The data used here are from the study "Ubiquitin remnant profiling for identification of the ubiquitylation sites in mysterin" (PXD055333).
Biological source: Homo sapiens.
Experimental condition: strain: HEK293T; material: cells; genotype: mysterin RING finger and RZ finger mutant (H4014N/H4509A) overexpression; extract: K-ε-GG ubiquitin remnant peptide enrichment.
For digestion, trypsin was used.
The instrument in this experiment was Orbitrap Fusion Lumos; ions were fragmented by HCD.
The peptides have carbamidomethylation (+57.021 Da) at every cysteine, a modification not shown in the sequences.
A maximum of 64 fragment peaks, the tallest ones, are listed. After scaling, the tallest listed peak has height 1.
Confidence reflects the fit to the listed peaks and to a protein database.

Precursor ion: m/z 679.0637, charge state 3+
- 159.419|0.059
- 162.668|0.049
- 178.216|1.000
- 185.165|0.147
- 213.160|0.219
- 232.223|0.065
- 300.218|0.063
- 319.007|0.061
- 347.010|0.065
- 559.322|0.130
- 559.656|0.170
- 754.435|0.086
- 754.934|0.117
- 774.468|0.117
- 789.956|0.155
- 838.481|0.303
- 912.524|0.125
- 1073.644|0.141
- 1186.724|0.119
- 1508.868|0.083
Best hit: VLFPATGYLSIVWKTLAR
Assignment confidence: high, 90%
Other contenders: nothing close
Modified residues: none; Explained intensity: 52%; Cleavages seen: 7 of 17; Protein's organism: Homo sapiens; Stretches of unproven order: V1-L2, T6-Y8, S10-V12, W13-R18
Ions assigned:
185.165 → a_2
213.160 → b_2
559.322 → y_15+++
559.656 → y_15+++ 13C
754.435 → y_13++
754.934 → y_13++ 13C
774.468 → y_6
789.956 → y_14++
838.481 → y_15++
1073.644 → y_9
1186.724 → y_10